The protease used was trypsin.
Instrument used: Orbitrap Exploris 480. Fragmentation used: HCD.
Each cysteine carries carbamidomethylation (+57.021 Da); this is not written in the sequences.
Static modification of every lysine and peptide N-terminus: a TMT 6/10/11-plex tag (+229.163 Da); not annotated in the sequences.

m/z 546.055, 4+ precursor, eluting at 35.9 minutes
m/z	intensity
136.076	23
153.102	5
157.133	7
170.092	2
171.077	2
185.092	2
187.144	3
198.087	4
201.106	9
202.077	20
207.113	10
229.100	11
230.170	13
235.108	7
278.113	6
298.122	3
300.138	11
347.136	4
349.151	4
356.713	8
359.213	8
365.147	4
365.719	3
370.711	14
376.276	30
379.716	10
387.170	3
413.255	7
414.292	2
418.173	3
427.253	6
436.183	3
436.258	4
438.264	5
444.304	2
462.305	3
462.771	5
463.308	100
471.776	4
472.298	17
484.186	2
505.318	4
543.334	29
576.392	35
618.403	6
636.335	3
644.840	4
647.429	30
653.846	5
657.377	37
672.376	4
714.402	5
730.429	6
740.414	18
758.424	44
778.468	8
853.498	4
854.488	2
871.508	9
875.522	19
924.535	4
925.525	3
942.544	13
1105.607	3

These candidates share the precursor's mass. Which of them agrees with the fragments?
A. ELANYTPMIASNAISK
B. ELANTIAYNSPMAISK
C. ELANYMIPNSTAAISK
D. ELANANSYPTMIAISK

The answer is ELANTIAYNSPMAISK, option B. Matching b and y ions: 8 for A, 15 for B, 8 for C and 8 for D.

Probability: 0.99
Ions assigned: 136.076 [imm(Y)], 185.092 [int(SP)], 201.106 [int(PM-CO)], 207.113 [int(AY-CO)], 229.100 [int(PM)], 230.170 [tag ion], 235.108 [int(AY)], 278.113 [int(YN)], 300.138 [int(PMA)], 347.136 [int(YNS-H2O)], 349.151 [int(AYN)], 359.213 [b1], 365.147 [int(YNS)], 376.276 [y1], 387.170 [int(SPMA)], 436.183 [int(AYNS)], 438.264 [y6++], 444.304 [a2], 463.308 [y2], 472.298 [b2], 543.334 [b3], 576.392 [y3], 647.429 [y4], 657.377 [b4], 730.429 [a5], 740.414 [b5-H2O], 758.424 [b5], 778.468 [y5], 853.498 [b6-H2O], 854.488 [b6-NH3], 871.508 [b6], 875.522 [y6], 924.535 [b7-H2O], 925.525 [b7-NH3], 942.544 [b7], 1105.607 [b8]